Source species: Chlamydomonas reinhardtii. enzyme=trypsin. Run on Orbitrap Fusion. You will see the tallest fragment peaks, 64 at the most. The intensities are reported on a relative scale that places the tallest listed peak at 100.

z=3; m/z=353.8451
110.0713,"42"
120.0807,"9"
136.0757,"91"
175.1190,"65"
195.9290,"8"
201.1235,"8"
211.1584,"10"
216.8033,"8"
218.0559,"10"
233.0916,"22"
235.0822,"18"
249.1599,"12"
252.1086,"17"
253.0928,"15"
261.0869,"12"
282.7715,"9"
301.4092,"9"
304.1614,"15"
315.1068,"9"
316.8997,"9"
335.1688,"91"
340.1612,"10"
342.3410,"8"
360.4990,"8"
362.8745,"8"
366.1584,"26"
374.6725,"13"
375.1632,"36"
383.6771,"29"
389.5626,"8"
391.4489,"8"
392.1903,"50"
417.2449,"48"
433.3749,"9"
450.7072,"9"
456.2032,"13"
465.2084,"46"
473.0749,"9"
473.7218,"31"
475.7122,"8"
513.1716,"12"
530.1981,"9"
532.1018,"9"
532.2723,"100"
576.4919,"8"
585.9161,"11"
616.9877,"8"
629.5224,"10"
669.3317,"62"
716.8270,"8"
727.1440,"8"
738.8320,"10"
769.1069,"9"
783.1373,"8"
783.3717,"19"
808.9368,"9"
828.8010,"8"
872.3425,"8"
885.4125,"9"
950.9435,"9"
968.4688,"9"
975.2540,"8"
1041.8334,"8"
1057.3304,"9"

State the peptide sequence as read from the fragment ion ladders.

With m/z 353.8451 and charge 3+, the precursor has a neutral mass of 1058.513 Da.

Take water plus a proton (19.018) as the start and read the y series from the C-terminus:
y1 175.1190: +156.1012 = R
y2 304.1614: +129.0424 = E
y3 417.2449: +113.0835 = L/I
y4 532.2723: +115.0274 = D
y5 669.3317: +137.0594 = H
y6 783.3717: +114.0400 = N
Between the last y ion and the whole peptide (MH+): 276.15 = a mass that would fit L/I + Y

From these steps alone: <gap 276.15>NHDLER. L = Leu or Ile.

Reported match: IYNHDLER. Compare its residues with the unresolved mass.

276.15 Da is IY, whose residues add up to 276.147.
Whole peptide: calculated 1058.515 Da, measured 1058.513.

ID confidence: 99%
Identified fragments:
- 110.07: H immonium
- 136.08: Y immonium
- 175.12: y1
- 249.16: a2
- 252.11: int. NH
- 253.09: int. HD
- 304.16: y2
- 335.17: y5^2+
- 383.68: y6-17^2+
- 392.19: y6^2+
- 417.24: y3
- 465.21: y7-17^2+
- 473.72: y7^2+
- 530.20: int. YNHD
- 532.27: y4
- 669.33: y5
- 783.37: y6
- 885.41: b7